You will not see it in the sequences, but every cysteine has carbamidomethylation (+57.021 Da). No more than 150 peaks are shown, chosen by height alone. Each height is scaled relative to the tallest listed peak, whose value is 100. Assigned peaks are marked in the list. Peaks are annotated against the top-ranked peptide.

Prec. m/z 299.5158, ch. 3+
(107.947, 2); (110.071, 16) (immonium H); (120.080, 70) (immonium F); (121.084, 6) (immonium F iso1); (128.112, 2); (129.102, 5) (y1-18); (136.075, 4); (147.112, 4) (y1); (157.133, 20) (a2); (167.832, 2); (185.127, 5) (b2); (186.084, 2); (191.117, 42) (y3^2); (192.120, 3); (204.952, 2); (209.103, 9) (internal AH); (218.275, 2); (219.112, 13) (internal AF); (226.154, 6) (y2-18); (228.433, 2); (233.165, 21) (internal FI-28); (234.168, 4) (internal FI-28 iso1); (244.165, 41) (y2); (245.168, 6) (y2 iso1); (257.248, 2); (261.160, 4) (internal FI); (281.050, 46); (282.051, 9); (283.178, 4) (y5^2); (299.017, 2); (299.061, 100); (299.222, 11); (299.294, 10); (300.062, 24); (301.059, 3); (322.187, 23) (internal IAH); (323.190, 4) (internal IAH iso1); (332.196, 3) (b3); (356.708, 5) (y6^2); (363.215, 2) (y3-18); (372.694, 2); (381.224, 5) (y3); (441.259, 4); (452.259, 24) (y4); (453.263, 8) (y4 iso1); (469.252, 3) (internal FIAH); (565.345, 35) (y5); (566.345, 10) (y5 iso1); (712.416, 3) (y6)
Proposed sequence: LAFIAHPK (prob. 0.99)
Molecular formula: C44H69N11O9; Error: -2.7 ppm; Backbone bonds with an ion: 6 of 7; Measured neutral mass: 895.526 Da; Order not fixed by the main ion series: L1-A2

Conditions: Source organism: Cricetulus griseus. Sample conditions: strain: CHO-K1 (monoclonal antibody producing); material: cells; medium: SFM-II; treatment: 37 °C (no shift). Peptides were produced with trypsin as the protease. Data were collected with HCD fragmentation on Orbitrap Eclipse.